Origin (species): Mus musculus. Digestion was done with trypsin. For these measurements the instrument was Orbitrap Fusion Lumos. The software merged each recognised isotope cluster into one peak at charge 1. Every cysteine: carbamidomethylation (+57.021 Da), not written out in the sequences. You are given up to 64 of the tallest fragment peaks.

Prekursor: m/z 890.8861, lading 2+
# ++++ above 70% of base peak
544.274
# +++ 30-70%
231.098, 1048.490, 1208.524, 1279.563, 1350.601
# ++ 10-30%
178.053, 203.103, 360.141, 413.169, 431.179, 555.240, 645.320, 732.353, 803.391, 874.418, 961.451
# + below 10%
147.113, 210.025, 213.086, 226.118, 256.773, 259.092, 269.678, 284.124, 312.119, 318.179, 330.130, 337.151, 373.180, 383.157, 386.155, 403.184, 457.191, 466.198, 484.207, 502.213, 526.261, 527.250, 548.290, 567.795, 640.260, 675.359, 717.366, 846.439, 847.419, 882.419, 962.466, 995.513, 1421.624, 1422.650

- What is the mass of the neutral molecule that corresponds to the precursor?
  With 1.00728 as the proton mass, (m/z − 1.00728) × 2 = 1779.758 Da.

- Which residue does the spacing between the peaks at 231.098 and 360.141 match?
  The gap equals 129.043 and corresponds to glutamate (E), which has a residue mass of 129.043.

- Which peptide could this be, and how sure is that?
  1) TEEAAACSSAASTPEGNK, 0.99

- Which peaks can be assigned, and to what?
  m/z 544.274: y5
m/z 1279.563: y13
m/z 1208.524: y12
m/z 1048.490: y11
m/z 231.098: b2
m/z 1350.601: y14
m/z 732.353: y7
m/z 874.418: y9
m/z 203.103: a2
m/z 360.141: b3
m/z 803.391: y8
m/z 555.240: b6-H2O
m/z 961.451: y10
m/z 645.320: y6
m/z 431.179: b4
m/z 413.169: b4-H2O
m/z 484.207: b5-H2O
m/z 312.119: EEA-H2O internal
m/z 318.179: y3
m/z 527.250: y5-NH3
m/z 502.213: b5
m/z 213.086: b2-H2O
m/z 284.124: PEG internal
m/z 526.261: y5-H2O
m/z 403.184: a4
m/z 1421.624: y15
m/z 330.130: EEA internal
m/z 147.113: y1
m/z 259.092: EE internal

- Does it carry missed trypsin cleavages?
  There are none.

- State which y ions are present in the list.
  y1, y3, y5, y6, y7, y8, y9, y10, y11, y12, y13, y14 and y15.